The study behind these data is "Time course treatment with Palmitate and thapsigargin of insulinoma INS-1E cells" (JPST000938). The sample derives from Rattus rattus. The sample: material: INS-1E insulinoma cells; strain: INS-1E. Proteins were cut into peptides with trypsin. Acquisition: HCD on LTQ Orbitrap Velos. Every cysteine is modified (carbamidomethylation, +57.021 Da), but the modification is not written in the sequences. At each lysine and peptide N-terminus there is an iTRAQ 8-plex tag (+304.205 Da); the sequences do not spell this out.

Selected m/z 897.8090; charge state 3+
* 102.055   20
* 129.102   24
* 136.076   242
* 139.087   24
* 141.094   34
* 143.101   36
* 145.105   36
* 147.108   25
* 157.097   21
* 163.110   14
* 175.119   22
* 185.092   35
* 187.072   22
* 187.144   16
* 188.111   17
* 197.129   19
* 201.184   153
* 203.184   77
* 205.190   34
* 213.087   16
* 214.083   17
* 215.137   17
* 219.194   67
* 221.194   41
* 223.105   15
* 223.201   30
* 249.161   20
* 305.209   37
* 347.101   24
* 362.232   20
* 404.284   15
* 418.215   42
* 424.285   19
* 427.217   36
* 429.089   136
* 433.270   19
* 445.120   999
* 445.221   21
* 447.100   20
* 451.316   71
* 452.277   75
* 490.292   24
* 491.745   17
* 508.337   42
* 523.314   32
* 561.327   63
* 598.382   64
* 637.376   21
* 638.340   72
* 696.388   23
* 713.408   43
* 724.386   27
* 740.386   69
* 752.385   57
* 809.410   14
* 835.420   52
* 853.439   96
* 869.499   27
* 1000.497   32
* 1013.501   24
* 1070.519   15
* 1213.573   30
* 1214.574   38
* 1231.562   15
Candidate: FADNTFSGSYITTIGVDFK, 99%
PTMs: only the fixed ones; Formula: C110[13C]14H187N27[15N]2O37; Monoisotopic mass: 2690.4053 Da; Precursor error: -0.1 ppm; Bonds covered: 10 of 18; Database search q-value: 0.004; Order taken from the database: S7-I14, G15-V16
Identified fragments: 451.316 y1; 598.382 y2; 713.408 y3; 869.499 y5; 452.277 b1; 523.314 b2; 638.340 b3; 752.385 b4; 853.439 b5; 1000.497 b6; 696.388 y3-NH3; 835.420 b5-H2O; 1213.573 b9-H2O; 424.285 a1; 724.386 a4; 136.076 imm(Y); 305.209 tag ion; 1214.574 b9-H2O 13C